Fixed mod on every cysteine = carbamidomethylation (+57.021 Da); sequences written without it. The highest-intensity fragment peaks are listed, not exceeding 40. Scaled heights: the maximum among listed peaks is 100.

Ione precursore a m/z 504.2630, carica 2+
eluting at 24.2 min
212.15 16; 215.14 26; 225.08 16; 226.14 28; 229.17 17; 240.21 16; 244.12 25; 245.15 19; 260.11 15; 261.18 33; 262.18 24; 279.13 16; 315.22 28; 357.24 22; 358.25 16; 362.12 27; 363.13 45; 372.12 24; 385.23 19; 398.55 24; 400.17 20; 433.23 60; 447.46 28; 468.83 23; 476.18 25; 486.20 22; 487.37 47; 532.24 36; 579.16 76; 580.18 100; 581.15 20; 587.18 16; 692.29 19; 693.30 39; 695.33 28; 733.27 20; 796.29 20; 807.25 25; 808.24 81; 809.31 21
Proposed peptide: NPTYVATNK (prob. 0.99)
Molecular formula: C44H70N12O15 | Calculated mass: 1006.5084 Da | Precursor mass error: +3.1 ppm | Bonds covered: 7 of 8 | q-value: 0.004 | Order not fixed by the main ion series: N8-K9
Annotation: 433.23 (y4), 532.24 (y5), 261.18 (y2), 447.46 (y8^2), 695.33 (y6), 362.12 (y3), 476.18 (b4), 244.12 (y2-17), 796.29 (y7), 212.15 (b2)

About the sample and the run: The analysed material came from Bacillus subtilis subsp. subtilis NCIB 3610 = ATCC 6051 = DSM 10. Peptides were produced with trypsin as the protease. The spectra were recorded with HCD fragmentation. MS2 resolution: low (0.5 m/z tolerance).